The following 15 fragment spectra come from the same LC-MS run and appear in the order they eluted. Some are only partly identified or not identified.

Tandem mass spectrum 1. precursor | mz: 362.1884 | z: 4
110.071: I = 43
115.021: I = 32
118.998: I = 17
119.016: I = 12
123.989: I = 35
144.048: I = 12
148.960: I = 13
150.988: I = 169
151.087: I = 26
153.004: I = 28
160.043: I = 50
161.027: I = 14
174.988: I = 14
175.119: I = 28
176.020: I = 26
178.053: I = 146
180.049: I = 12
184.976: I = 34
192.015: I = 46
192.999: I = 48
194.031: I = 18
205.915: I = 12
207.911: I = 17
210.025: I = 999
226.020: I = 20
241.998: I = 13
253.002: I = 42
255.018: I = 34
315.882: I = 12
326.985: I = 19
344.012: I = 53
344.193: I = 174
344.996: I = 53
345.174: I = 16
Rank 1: [TMTpro]-SDPHHQHQR
Probability correct: 0.60
Alternative assignments: something unlisted (prob. 0.40)
Labelled peaks:
* 175.12 = y1
* 110.07 = immonium H

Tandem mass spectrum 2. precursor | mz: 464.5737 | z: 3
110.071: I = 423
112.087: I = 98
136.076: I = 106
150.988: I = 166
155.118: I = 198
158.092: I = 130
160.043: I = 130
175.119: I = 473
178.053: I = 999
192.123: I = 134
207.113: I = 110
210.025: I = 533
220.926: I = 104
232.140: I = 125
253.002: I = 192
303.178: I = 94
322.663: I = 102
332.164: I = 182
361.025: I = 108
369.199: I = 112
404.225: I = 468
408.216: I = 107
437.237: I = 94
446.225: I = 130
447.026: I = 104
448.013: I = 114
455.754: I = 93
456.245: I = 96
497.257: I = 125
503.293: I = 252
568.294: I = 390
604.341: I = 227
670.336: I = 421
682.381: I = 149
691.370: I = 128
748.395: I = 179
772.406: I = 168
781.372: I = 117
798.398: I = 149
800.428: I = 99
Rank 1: unassigned

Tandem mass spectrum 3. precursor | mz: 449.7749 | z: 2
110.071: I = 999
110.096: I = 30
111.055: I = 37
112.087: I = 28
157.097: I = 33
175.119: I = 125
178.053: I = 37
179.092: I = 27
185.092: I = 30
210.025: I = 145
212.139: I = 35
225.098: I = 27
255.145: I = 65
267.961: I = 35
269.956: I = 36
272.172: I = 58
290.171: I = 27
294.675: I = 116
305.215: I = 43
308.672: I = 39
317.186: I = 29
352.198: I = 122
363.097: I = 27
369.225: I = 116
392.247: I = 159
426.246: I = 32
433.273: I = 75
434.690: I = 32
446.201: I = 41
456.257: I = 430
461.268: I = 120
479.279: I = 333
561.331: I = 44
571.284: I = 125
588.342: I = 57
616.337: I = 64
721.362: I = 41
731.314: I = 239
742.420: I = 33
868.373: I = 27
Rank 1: no confident match
A peptide near this m/z would explain some peaks: [TMTpro]-SSHC[Carbamidomethyl]DSPPR (3+), giving y1 175.12, y2 272.17, y3 369.23, y4 456.26, b2 479.28, y5 571.28, b3 616.34, y6 731.31, y7 868.37

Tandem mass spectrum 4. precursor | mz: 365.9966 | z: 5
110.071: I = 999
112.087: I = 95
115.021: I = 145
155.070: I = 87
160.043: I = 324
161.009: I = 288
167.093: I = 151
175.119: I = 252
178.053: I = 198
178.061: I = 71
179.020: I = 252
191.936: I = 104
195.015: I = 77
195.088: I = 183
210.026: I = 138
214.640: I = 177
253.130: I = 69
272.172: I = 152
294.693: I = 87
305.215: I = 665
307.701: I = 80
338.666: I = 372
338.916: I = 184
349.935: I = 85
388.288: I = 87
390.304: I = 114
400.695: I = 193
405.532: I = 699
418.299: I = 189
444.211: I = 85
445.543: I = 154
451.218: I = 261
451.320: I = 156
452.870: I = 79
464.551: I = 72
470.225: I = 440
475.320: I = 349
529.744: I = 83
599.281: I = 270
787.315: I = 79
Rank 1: [TMTpro]-LGHGNRSPC[Carbamidomethyl]DRPR
Probability correct: 0.99
Modifications: a TMTpro tag on the N-terminus and carbamidomethylation on C9; Matched intensity: 62%; Cleavages seen: 8 of 12; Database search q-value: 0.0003; Order not shown by the fragments: G4-R6, P8-D10
Labelled peaks:
* 175.12 = y1
* 272.17 = y2
* 214.64 = y3++
* 400.70 = y6++
* 444.21 = y7++
* 405.53 = y10+++
* 451.22 = y11+++
* 470.23 = y12+++
* 418.30 = b1
* 475.32 = b2
* 599.28 = y10-NH3++
* 390.30 = a1
* 167.09 = GH-CO internal
* 195.09 = GH internal
* 110.07 = immonium H
* 112.09 = immonium R-NH3
* 305.22 = tag ion

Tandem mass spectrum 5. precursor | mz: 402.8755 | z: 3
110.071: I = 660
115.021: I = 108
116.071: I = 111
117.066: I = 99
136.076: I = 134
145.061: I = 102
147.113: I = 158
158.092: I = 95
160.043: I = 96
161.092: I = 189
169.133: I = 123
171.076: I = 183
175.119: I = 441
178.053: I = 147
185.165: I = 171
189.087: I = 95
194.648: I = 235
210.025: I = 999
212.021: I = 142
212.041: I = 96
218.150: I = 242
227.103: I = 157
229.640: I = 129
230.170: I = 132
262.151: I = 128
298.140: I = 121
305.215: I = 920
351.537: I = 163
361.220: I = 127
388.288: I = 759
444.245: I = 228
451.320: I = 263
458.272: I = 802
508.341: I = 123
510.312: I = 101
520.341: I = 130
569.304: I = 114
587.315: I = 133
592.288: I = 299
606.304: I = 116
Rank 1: unknown

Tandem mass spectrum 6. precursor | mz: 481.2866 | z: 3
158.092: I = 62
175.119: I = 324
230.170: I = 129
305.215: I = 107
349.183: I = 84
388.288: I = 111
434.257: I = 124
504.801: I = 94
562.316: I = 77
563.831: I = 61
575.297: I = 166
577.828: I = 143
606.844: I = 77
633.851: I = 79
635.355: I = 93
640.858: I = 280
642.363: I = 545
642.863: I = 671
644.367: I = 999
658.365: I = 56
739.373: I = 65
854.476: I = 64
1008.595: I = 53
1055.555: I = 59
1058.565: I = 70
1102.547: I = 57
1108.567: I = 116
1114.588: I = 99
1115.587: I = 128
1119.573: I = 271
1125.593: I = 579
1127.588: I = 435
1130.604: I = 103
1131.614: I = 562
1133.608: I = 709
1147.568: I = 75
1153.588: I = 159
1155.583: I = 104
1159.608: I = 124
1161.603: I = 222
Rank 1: [TMTpro]-EAGC[Carbamidomethyl]K[TMTpro]LR
Probability correct: 0.60
Alternative assignments: something unlisted (prob. 0.40)
Labelled peaks:
* 175.12 = y1
* 1008.60 = y6
* 504.80 = y6++
* 434.26 = b1
* 562.32 = b3
* 577.83 = b5++
* 158.09 = y1-NH3
* 305.22 = tag ion

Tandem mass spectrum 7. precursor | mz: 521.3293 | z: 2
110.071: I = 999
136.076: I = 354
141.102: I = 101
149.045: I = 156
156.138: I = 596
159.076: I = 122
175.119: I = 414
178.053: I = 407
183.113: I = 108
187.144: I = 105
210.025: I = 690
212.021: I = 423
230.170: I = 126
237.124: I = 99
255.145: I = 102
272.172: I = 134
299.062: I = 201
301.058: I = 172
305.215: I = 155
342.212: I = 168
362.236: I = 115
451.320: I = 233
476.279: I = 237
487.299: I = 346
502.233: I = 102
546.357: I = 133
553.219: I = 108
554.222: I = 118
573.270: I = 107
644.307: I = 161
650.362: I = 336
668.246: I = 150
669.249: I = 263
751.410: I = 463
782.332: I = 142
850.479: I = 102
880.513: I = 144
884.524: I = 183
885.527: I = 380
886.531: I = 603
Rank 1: none found

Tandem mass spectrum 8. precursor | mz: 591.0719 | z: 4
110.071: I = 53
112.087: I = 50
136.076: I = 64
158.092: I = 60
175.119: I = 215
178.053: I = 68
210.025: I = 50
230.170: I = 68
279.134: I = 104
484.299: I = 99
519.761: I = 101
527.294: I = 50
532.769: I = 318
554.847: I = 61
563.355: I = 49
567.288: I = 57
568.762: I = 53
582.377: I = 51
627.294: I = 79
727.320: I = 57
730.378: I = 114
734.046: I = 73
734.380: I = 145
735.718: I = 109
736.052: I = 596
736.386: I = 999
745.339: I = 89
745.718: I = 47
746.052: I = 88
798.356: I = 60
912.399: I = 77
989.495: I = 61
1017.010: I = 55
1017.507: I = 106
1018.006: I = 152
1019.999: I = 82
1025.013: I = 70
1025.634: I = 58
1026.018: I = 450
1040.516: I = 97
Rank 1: [TMTpro]-EK[TMTpro]IEANRNAC[Carbamidomethyl]YTGAR
Probability correct: 0.90
Modifications: a TMTpro tag on the N-terminus, a TMTpro tag on K2 and carbamidomethylation on C10; Matched intensity: 15%; Cleavages seen: 6 of 14; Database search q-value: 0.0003; Source protein: Plexin-B2 (Plxnb2, B2RXS4); Residues: 322-336; Order not shown by the fragments: E1-E4, A5-R7, Y11-A14
Labelled peaks:
* 175.12 = y1
* 567.29 = y5
* 727.32 = y6
* 798.36 = y7
* 912.40 = y8
* 627.29 = y11++
* 554.85 = b4++
* 158.09 = y1-NH3
* 112.09 = immonium R-NH3
* 136.08 = immonium Y

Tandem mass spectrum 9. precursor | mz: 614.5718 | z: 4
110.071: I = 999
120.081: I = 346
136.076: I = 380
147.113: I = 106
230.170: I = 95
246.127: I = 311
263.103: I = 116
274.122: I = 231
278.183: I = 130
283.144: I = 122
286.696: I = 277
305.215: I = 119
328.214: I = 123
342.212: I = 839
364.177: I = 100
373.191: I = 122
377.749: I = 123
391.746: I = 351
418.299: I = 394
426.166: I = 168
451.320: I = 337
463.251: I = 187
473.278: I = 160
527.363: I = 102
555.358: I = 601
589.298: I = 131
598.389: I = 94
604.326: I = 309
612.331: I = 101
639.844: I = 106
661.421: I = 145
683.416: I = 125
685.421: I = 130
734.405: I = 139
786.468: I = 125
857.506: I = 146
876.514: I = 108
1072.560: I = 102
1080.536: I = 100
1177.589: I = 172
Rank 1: no peptide assigned

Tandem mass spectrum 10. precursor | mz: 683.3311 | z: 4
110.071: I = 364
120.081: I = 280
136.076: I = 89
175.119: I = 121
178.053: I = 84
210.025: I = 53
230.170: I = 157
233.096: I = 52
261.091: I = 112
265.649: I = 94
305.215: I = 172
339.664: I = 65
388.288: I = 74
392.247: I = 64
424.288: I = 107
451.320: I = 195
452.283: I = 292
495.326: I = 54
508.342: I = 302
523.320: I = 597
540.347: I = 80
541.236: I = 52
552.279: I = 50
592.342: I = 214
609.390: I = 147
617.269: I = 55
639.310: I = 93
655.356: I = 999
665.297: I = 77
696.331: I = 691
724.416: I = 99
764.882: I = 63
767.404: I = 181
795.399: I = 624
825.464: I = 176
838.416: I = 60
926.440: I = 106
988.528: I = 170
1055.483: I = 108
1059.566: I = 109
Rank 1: [TMTpro]-SC[Carbamidomethyl]SGVMEFSTSGHAYTDTGK[TMTpro]
Probability correct: 0.99
Modifications: a TMTpro tag on the N-terminus, carbamidomethylation on C2 and a TMTpro tag on K20; Matched intensity: 58%; Cleavages seen: 15 of 19; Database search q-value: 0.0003; Source protein: Non-selective voltage-gated ion channel VDAC3 (Vdac3, Q5EBQ0); Residues: 35-54; Order not shown by the fragments: S9-H13
Labelled peaks:
* 451.32 = y1
* 508.34 = y2
* 609.39 = y3
* 724.42 = y4
* 825.46 = y5
* 988.53 = y6
* 1059.57 = y7
* 764.88 = y12++
* 838.42 = y13++
* 392.25 = b1
* 552.28 = b2
* 639.31 = b3
* 696.33 = b4
* 795.40 = b5
* 926.44 = b6
* 1055.48 = b7
* 767.40 = a5
* 233.10 = ME-CO internal
* 261.09 = ME internal
* 110.07 = immonium H
* 120.08 = immonium F
* 136.08 = immonium Y
* 305.22 = tag ion

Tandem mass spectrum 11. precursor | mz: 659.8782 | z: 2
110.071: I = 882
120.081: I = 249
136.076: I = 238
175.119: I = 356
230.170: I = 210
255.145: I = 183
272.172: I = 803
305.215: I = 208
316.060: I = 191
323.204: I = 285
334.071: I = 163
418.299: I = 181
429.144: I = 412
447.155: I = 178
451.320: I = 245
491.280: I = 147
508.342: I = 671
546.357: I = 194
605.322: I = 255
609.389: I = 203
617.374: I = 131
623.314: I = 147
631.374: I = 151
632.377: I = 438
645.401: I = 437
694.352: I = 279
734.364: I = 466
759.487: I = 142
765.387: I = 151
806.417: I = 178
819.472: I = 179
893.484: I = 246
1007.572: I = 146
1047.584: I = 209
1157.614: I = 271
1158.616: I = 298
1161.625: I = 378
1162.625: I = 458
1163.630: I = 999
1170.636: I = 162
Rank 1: [TMTpro]-LQIC[Carbamidomethyl]VEPR
Probability correct: 0.98
Modifications: a TMTpro tag on the N-terminus and carbamidomethylation on C4; Matched intensity: 19%; Cleavages seen: 5 of 7; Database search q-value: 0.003; Source protein: Mucosa-associated lymphoid tissue lymphoma translocation protein 1 homolog (Malt1, Q2TBA3); Residues: 236-243; Order not shown by the fragments: I3-C4, V5-E6
Labelled peaks:
* 175.12 = y1
* 272.17 = y2
* 418.30 = b1
* 546.36 = b2
* 819.47 = b4
* 1047.58 = b6
* 255.15 = y2-NH3
* 305.22 = tag ion

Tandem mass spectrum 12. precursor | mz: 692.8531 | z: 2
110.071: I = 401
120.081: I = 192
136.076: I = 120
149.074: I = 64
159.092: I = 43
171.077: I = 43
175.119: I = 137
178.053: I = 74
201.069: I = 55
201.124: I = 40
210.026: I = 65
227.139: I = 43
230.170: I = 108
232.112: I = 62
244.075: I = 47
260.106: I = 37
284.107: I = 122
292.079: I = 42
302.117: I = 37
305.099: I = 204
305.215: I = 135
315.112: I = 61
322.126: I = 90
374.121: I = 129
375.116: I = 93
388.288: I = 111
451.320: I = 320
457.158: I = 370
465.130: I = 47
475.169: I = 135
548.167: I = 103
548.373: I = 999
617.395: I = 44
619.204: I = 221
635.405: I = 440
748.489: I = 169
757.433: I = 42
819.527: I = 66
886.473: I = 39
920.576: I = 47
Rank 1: [Acetyl]-MMC[Carbamidomethyl]TALSPK[TMTpro]
Probability correct: 0.99
Modifications: acetylation on the N-terminus, carbamidomethylation on C3 and a TMTpro tag on K9; Matched intensity: 51%; Cleavages seen: 7 of 8; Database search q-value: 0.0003; Source protein: Growth arrest-specific protein 2 (Gas2, P11862); Residues: 1-9; Order not shown by the fragments: M1-M2
Labelled peaks:
* 451.32 = y1
* 548.37 = y2
* 635.41 = y3
* 748.49 = y4
* 819.53 = y5
* 920.58 = y6
* 305.10 = b2
* 465.13 = b3
* 617.40 = y3-H2O
* 548.17 = b4-H2O
* 619.20 = b5-H2O
* 201.12 = LS internal
* 292.08 = MC[Carbamidomethyl] internal
* 305.22 = tag ion

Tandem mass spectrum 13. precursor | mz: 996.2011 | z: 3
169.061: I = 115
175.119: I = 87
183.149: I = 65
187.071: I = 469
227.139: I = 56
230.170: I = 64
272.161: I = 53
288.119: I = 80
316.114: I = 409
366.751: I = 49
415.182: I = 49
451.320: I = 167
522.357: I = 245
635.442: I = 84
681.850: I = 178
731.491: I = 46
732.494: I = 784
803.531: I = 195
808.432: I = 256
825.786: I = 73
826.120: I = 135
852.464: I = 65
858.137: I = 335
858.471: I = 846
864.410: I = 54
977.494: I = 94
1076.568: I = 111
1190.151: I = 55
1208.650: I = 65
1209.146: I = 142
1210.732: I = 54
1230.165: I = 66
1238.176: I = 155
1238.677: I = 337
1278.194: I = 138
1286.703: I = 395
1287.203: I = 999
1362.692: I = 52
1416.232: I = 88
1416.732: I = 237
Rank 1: [Acetyl]-SGEVPPNINIK[TMTpro]EPRWDQSTFIGR
Probability correct: 0.90
Modifications: acetylation on the N-terminus and a TMTpro tag on K11; Matched intensity: 48%; Cleavages seen: 7 of 22; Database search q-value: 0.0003; Source protein: Sideroflexin-1 (Sfxn1, Q99JR1); Residues: 2-24; Order not shown by the fragments: S1-G2, P6-E12, P13-D16, Q17-G22
Labelled peaks:
* 175.12 = y1
* 808.43 = y7
* 1362.69 = y11
* 681.85 = y11++
* 1238.18 = y18++
* 1286.70 = y19++
* 187.07 = b2
* 316.11 = b3
* 415.18 = b4
* 1278.19 = y19-NH3++
* 169.06 = b2-H2O
* 852.46 = b13-H2O++
* 288.12 = a3
* 1238.68 = y18++ M+1
* 1287.20 = y19++ M+1

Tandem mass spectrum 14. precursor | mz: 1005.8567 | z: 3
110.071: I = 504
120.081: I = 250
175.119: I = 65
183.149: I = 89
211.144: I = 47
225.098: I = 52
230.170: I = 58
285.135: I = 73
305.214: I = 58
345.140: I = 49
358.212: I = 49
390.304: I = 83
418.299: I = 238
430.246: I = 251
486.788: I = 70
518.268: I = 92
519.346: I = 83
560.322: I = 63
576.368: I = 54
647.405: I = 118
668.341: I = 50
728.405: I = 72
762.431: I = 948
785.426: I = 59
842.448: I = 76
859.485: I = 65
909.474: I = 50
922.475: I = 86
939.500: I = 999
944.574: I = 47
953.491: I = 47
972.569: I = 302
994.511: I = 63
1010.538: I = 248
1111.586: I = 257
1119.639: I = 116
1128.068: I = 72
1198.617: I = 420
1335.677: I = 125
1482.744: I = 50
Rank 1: [TMTpro]-ITGADPIFIDADFHSTAPGGPIGGQTR
Probability correct: 0.99
Modifications: a TMTpro tag on the N-terminus; Matched intensity: 91%; Cleavages seen: 19 of 26; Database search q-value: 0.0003; Source protein: Surfeit locus protein 1 (Surf1, P09925); Residues: 244-270; Order not shown by the fragments: I9-D12, P21-I22, G23-T26
Labelled peaks:
* 175.12 = y1
* 518.27 = y5
* 728.41 = y7
* 785.43 = y8
* 842.45 = y9
* 939.50 = y10
* 1010.54 = y11
* 1111.59 = y12
* 1198.62 = y13
* 1335.68 = y14
* 668.34 = y14++
* 1482.74 = y15
* 418.30 = b1
* 519.35 = b2
* 576.37 = b3
* 647.41 = b4
* 762.43 = b5
* 859.49 = b6
* 972.57 = b7
* 1119.64 = b8
* 909.47 = b14++
* 922.48 = y10-NH3
* 994.51 = b16-H2O++
* 390.30 = a1
* 944.57 = a7
* 183.15 = PI-CO internal
* 211.14 = PI internal
* 225.10 = HS internal
* 285.14 = FH internal
* 345.14 = TGAD internal
* 358.21 = PIF internal
* 110.07 = immonium H
* 120.08 = immonium F
* 305.21 = tag ion

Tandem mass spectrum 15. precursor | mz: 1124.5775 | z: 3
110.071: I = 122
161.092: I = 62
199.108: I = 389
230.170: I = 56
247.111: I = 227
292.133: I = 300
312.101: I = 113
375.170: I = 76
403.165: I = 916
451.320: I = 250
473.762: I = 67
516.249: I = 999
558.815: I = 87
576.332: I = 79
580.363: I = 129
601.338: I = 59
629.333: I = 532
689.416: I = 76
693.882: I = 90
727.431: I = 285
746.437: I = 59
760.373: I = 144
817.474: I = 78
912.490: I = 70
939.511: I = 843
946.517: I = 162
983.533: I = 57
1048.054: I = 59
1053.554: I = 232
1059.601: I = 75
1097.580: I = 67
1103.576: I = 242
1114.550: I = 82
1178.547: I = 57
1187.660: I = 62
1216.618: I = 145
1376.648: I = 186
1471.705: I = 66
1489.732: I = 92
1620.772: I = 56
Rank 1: [TMTpro]-AAELGAELGAQAISHLEEVSDEGIAAM[Oxidation]AAAR
Probability correct: 0.90
Modifications: a TMTpro tag on the N-terminus and oxidation on M27; Matched intensity: 16%; Cleavages seen: 10 of 30; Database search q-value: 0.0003; Source protein: Probable imidazolonepropionase (Amdhd1, Q9DBA8); Residues: 269-299; Order not shown by the fragments: A1-E3, G9-A10, Q11-E17, S20-R31
Labelled peaks:
* 1178.55 = y12
* 576.33 = b3
* 689.42 = b4
* 746.44 = b5
* 817.47 = b6
* 946.52 = b7
* 1059.60 = b8
* 1187.66 = b10
* 983.53 = b17++
* 1048.05 = b18++
* 1097.58 = b19++
* 912.49 = y10-CH4SO
* 1114.55 = y12-CH4SO
* 1471.71 = y15-CH4SO
* 1489.73 = y30-H2O++
* 110.07 = immonium H

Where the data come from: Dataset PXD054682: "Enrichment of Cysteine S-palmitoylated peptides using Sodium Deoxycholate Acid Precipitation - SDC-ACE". Organisms in this study: Acyrthosiphon pisum and Mus musculus. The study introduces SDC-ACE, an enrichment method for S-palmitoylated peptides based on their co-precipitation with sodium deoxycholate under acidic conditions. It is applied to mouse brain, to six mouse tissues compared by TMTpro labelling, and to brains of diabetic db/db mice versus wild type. Carbonate membrane enrichment, NEM blocking of free cysteines, Lys-C/trypsin digestion, TMTpro labelling, SDC acid precipitation, DTT de-palmitoylation and iodoacetamide alkylation, high-pH RP fractionation into 20 fractions; nanoLC C18, Orbitrap Exploris 480, HCD. Sample conditions: material: tissue membrane protein fraction (pooled TMT mix of six tissues); tmt channels: kidney, heart, brain, liver, brown adipose tissue, white adipose tissue (2 replicates each), tissue mixture; extract: SDC-ACE enriched de-palmitoylated peptides; method: TMTpro labelling, high pH RP fractionation, Orbitrap Exploris 480, HCD; fraction: high pH fraction 05. The proteins underwent trypsin digestion. The spectra were recorded with HCD fragmentation.